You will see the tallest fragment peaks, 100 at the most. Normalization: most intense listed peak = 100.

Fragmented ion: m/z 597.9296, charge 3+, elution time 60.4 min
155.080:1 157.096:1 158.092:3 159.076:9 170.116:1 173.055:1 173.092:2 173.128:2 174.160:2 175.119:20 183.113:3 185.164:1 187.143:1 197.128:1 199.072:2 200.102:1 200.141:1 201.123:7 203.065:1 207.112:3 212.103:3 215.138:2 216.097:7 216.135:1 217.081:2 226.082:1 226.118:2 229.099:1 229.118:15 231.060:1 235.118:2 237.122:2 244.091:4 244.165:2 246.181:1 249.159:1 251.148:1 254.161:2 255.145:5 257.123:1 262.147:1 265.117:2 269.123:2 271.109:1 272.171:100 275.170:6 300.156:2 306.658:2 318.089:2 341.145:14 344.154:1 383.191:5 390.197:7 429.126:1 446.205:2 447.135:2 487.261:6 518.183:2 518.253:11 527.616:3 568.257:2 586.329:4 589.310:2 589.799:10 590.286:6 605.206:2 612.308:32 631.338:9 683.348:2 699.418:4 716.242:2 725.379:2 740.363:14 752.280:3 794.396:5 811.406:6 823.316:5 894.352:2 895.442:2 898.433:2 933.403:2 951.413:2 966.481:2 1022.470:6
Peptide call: ASDDESFAASAGAPQDPR
P(correct): 99%
Runners-up: nothing close
Elemental formula: C73H110N22O31; Mass error: -2.1 ppm; Cleavages seen: 12 of 17; Organism: Ruegeria pomeroyi; Neutral mass: 1790.767 Da
Fragment assignments: 158.092 (y(1)-17) | 159.076 (b(2)) | 175.119 (y(1)) | 199.072 (internal-ES-18) | 200.102 (internal-AGA) | 203.065 (internal-SD) | 216.097 (internal-SAG) | 217.081 (internal-ES) | 226.118 (internal-PQ) | 231.060 (internal-DD) | 244.091 (internal-QD) | 254.161 (y(2)-18) | 255.145 (y(2)-17) | 272.171 (y(2)) | 306.658 (y(5)^2+) | 341.145 (internal-PQD) | 447.135 (internal-SDDE) | 518.183 (b(5)) | 605.206 (b(6)) | 612.308 (y(5)) | 683.348 (y(6)) | 740.363 (y(7)) | 752.280 (b(7)) | 811.406 (y(8)) | 823.316 (b(8)) | 894.352 (b(9)) | 898.433 (y(9))

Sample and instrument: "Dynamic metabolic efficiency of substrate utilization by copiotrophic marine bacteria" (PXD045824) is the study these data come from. Species in the dataset: Alteromonas macleodii and Ruegeria pomeroyi DSS-3. Sample conditions: strain: DSS-3; material: cells; medium: acetate. Protease used: trypsin. The experiment used Orbitrap Fusion as its mass spectrometer.